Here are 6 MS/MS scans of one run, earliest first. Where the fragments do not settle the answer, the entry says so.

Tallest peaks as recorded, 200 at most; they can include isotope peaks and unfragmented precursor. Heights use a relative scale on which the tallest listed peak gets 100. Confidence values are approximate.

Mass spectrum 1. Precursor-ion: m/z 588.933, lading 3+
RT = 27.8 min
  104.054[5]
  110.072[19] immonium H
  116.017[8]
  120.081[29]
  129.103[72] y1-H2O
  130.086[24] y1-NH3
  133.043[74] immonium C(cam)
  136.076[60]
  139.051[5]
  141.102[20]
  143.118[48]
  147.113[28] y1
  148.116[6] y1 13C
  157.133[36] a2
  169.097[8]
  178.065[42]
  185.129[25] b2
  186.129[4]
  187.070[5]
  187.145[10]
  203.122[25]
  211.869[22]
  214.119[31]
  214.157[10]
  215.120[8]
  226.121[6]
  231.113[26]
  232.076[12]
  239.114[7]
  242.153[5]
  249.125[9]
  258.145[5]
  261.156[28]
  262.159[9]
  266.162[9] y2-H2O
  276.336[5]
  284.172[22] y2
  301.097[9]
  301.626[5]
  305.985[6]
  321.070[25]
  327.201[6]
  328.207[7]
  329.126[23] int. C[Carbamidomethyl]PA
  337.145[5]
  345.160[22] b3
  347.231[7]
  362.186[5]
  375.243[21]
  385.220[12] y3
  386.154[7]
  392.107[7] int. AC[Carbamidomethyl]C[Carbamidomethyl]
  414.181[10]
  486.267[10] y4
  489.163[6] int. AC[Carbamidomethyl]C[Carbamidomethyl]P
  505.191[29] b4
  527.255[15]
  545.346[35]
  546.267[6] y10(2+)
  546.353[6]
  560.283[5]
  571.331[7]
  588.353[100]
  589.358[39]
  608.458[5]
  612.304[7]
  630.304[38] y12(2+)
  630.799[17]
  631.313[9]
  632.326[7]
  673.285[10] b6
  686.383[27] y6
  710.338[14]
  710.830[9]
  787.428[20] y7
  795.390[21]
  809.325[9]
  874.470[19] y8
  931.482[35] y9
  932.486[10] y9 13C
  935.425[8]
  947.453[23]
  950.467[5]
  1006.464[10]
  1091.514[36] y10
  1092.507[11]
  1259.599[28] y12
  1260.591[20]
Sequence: IAC[Carbamidomethyl]C[Carbamidomethyl]PAC[Carbamidomethyl]GSTSLTTHK selected as M+1
Certainty: high
PTMs: carbamidomethylation on C3, carbamidomethylation on C4 and carbamidomethylation on C7 | Residues whose order the peaks leave open: I1-A2, P5-A6, S11-L12

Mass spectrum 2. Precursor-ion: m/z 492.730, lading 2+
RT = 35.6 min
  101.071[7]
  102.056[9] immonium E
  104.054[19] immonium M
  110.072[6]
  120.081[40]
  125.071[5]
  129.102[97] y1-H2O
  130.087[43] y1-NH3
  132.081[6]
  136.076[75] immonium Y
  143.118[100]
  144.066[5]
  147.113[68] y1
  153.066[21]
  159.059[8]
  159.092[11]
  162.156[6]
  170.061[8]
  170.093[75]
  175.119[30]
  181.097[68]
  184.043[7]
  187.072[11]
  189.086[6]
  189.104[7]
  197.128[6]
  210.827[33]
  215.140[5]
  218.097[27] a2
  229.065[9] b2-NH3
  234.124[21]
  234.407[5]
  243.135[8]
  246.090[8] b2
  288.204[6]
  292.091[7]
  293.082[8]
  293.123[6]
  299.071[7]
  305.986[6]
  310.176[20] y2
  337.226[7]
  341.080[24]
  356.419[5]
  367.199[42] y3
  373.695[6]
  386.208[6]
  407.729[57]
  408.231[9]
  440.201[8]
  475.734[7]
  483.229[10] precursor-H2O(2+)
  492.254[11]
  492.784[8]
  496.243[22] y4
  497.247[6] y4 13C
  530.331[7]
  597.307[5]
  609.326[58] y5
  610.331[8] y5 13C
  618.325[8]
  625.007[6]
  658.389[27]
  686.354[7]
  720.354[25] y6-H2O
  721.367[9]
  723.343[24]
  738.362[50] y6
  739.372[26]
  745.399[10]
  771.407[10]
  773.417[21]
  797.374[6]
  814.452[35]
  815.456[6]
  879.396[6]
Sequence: NMELEGYK selected as M+1
Certainty: high
PTMs: none | Residues whose order the peaks leave open: N1-M2

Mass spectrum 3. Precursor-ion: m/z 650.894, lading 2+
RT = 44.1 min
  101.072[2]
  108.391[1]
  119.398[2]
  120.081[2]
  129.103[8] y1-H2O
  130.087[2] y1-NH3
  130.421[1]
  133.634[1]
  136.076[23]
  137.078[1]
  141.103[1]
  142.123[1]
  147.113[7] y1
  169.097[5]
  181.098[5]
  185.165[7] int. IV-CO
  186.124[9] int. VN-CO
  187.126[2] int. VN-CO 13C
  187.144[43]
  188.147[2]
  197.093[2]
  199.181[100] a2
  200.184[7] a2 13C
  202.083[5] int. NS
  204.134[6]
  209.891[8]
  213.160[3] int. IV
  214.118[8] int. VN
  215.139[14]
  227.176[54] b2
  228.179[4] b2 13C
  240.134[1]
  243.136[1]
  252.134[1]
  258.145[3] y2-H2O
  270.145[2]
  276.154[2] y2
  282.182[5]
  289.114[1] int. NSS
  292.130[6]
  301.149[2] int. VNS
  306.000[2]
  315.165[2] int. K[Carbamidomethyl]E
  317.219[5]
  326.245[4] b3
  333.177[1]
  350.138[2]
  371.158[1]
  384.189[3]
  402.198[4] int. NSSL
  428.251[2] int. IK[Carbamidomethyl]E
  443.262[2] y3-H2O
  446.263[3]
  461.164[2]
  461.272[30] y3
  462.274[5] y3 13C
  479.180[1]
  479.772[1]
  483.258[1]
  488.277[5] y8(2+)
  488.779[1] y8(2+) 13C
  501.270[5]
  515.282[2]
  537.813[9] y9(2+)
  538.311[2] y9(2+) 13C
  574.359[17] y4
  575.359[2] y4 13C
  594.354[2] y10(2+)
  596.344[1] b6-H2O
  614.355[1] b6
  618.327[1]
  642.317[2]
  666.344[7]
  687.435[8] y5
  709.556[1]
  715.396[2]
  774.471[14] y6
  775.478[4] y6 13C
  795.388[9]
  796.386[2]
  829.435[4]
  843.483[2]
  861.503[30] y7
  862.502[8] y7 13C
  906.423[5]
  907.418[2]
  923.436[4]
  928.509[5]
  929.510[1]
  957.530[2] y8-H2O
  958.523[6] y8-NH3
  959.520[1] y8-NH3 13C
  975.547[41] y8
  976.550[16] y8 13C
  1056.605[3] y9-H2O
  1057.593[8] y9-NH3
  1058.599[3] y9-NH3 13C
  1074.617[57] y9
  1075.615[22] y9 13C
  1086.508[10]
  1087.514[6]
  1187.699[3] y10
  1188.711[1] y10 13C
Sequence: IIVNSSLIK[Carbamidomethyl]EK
Certainty: low
Lower-ranked matches: IIVNSSLIKE[Carbamidomethyl]K (very low)

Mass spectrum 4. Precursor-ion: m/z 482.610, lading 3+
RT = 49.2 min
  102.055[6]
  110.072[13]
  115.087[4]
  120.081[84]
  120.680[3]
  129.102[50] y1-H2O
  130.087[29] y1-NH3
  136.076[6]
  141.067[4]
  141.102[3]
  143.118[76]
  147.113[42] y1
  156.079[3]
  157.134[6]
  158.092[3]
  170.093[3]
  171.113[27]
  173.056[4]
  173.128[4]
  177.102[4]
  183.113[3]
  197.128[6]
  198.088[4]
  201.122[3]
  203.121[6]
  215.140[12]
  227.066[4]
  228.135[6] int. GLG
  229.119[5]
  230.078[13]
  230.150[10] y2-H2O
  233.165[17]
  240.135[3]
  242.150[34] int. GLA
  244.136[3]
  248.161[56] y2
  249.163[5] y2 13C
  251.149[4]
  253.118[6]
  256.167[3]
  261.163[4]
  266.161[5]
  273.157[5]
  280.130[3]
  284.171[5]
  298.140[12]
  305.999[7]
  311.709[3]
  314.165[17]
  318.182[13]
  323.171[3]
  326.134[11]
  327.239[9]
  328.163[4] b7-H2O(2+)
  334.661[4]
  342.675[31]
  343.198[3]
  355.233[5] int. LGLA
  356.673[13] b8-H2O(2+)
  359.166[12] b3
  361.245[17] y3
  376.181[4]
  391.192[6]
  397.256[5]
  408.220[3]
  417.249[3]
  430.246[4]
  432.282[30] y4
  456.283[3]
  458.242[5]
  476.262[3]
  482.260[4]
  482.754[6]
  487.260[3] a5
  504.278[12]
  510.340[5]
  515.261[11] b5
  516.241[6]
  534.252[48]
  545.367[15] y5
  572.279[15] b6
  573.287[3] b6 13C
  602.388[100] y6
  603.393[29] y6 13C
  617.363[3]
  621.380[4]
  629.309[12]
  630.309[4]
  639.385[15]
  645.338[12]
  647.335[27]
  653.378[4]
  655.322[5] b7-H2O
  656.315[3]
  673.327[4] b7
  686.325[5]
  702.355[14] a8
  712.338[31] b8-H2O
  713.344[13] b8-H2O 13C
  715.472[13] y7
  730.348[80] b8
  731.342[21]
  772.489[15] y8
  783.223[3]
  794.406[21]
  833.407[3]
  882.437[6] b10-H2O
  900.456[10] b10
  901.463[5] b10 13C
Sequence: SRDVGGTGLGLAITK selected as M+1
Certainty: high
PTMs: none | Residues whose order the peaks leave open: S1-D3, V4-G5

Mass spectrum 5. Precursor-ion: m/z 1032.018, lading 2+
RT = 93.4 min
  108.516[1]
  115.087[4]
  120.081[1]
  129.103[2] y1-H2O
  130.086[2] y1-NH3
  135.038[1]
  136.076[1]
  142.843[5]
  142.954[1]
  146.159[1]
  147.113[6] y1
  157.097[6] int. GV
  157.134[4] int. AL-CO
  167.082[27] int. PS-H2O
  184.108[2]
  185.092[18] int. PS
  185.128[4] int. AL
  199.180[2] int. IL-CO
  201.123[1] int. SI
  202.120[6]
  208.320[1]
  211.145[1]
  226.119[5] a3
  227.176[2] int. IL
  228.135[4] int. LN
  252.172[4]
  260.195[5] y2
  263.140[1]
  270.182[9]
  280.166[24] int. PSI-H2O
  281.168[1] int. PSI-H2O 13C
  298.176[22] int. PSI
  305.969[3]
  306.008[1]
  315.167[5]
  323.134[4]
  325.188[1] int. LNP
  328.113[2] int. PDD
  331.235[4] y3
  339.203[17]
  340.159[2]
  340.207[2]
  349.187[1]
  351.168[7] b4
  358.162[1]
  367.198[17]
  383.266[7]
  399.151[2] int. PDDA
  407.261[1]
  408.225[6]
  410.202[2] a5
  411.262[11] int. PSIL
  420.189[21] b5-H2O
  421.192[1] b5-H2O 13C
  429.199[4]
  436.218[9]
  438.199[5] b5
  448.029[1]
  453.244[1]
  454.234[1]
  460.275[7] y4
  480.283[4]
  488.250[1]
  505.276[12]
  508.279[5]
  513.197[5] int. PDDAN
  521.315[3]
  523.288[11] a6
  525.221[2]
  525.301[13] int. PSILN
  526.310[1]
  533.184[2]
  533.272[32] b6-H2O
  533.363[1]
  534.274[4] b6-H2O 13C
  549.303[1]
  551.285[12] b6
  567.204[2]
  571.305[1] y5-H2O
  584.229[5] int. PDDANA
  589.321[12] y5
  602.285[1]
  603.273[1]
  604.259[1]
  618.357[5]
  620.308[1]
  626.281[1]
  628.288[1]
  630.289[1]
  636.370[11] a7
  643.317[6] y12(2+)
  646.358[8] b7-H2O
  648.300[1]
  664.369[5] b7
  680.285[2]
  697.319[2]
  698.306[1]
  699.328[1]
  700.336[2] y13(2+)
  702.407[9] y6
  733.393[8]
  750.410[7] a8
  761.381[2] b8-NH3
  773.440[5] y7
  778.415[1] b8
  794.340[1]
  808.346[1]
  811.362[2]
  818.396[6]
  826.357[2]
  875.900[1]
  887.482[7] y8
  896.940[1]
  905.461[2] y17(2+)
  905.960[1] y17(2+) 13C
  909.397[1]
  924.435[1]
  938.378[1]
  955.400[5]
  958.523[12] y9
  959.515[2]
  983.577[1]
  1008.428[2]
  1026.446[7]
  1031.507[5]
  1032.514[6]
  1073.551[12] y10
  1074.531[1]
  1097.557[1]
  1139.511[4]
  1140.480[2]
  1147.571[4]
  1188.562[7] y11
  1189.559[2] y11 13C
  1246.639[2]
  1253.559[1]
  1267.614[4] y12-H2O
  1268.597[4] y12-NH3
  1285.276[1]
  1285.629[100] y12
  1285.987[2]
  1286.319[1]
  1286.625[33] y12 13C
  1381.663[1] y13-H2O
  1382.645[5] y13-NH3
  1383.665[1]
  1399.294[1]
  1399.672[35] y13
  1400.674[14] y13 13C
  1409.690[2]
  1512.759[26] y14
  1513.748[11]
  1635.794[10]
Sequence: D[Dehydrated]GVPSILNPDDANALEEALK
Certainty: fairly high
PTMs: dehydration on D1 | Residues whose order the peaks leave open: D1-V3

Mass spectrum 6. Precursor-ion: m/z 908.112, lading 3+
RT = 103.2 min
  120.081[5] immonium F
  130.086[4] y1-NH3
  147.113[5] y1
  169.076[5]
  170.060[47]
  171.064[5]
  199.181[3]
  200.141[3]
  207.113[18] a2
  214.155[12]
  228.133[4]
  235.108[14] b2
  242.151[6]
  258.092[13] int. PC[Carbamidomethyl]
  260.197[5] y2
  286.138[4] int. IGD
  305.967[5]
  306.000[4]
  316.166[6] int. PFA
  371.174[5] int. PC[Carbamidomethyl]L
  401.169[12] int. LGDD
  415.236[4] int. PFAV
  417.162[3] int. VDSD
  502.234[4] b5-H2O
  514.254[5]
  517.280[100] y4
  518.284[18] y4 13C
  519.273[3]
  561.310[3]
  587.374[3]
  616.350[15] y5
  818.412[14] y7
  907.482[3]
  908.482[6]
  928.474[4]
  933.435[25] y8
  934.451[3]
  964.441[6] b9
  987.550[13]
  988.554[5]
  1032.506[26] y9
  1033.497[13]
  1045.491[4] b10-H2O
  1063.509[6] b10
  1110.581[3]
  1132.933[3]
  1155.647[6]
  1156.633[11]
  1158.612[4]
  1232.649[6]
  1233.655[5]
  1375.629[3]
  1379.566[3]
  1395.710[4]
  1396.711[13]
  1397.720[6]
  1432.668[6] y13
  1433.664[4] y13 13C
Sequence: SFIGDEPFAVLLGDDIVDSDVPC[Carbamidomethyl]LK selected as M+1
Certainty: high
PTMs: carbamidomethylation on C23 | Residues whose order the peaks leave open: S1-F2, I3-A9, G13-I16, S19-D20, P22-C23

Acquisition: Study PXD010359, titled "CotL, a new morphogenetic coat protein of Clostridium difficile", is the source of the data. Taxon: Clostridioides difficile 630. Experimental condition: strain: 630; material: spores; extract: total spore proteins, urea 8 M. Proteolysis was carried out with trypsin. Fragmentation: HCD; instrument: Q Exactive HF.